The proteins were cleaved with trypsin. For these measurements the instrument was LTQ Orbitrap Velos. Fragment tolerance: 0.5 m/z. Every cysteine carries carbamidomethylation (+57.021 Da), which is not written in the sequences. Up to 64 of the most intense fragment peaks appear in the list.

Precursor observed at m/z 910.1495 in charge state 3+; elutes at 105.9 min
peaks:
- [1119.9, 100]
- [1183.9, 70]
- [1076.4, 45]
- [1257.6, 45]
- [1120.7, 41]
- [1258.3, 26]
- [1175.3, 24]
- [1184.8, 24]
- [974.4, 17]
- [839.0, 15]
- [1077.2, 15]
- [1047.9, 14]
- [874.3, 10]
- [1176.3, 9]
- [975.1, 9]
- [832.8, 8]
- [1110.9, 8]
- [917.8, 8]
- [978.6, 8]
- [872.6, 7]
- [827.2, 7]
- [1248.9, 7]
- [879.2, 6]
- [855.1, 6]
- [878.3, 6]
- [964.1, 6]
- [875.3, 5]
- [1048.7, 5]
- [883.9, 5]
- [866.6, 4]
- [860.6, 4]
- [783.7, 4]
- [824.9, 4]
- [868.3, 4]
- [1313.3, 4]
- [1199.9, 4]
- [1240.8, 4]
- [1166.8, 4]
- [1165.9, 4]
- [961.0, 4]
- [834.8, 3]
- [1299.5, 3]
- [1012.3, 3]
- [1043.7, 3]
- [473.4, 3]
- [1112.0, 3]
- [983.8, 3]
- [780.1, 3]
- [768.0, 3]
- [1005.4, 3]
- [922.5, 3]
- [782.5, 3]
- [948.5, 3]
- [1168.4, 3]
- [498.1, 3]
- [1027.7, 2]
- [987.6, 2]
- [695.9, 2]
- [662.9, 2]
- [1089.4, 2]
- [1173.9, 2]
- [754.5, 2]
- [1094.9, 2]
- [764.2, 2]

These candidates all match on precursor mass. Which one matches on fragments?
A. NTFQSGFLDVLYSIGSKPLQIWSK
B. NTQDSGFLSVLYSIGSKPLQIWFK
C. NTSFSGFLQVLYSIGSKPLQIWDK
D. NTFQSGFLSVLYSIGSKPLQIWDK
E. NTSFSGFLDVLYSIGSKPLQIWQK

D, which is NTFQSGFLSVLYSIGSKPLQIWDK. Matched fragment ions of the b and y series: 8 for A, 4 for B, 6 for C, 13 for D and 2 for E.

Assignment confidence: 0.99
Labelled peaks: y13++ at 768.0; y22-H2O+++ or y22-NH3+++ at 832.8; y15++ at 874.3; b18++ at 964.1; y17++ at 974.4; y8+ at 1027.7; y18++ at 1047.9; y19++ at 1076.4; y20++ at 1119.9; y21++ at 1183.9; y22++ at 1257.6